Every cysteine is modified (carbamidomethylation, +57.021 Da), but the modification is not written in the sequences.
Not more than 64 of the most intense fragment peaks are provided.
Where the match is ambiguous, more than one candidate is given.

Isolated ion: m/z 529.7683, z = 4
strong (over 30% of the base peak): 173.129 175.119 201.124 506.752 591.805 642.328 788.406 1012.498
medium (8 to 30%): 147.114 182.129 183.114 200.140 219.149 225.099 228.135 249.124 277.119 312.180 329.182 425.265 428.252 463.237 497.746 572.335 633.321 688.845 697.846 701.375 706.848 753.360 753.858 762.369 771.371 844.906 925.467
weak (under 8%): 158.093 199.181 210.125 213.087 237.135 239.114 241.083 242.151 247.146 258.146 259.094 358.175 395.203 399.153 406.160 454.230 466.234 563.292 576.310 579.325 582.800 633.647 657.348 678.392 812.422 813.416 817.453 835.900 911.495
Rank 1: SLQVFEETGISHSEFLHR
Certainty: confident
Mods: none
Monoisotopic mass: 2115.0385 Da
Precursor error: +2.6 ppm
Bond coverage: 16 of 17
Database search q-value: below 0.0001
Source protein: tRNA dimethylallyltransferase (TRIT1, Q9H3H1)
Residues: 188-205
Precursor neutral mass: 2115.044 Da
Order not shown by the fragments: S1-L2
Assignments: y1-NH3 158.093, a2 173.129, y1 175.119, b2-H2O 183.114, QV-CO internal 200.140, b2 201.124, VF-CO internal 219.149, SH internal 225.099, QV internal 228.135, EE-H2O internal 241.083, LQ internal 242.151, VF internal 247.146, FE-CO internal 249.124, GIS internal 258.146, EE internal 259.094, FE internal 277.119, y2 312.180, b3 329.182, GISH internal 395.203, FEE internal 406.160, y3 425.265, b4 428.252, y7-H2O 2+ 454.230, y7 2+ 463.237, y8-H2O 2+ 497.746, y8 2+ 506.752, y9 2+ 563.292, y4 572.335, y10-H2O 2+ 582.800, y10 2+ 591.805, y11-H2O 2+ 633.321, y11 2+ 642.328, y12-H2O 2+ 697.846, y5 701.375, y12 2+ 706.848, y13-H2O 2+ 762.369, y13 2+ 771.371, y6 788.406, y14-H2O 2+ 835.900, y14 2+ 844.906, y7 925.467, y8 1012.498

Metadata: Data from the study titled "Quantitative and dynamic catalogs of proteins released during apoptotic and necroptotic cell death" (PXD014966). The sample comes from Homo sapiens. Sample conditions: time: 7 h; method: label-free. The proteins had been digested by trypsin. The spectra were recorded with HCD fragmentation.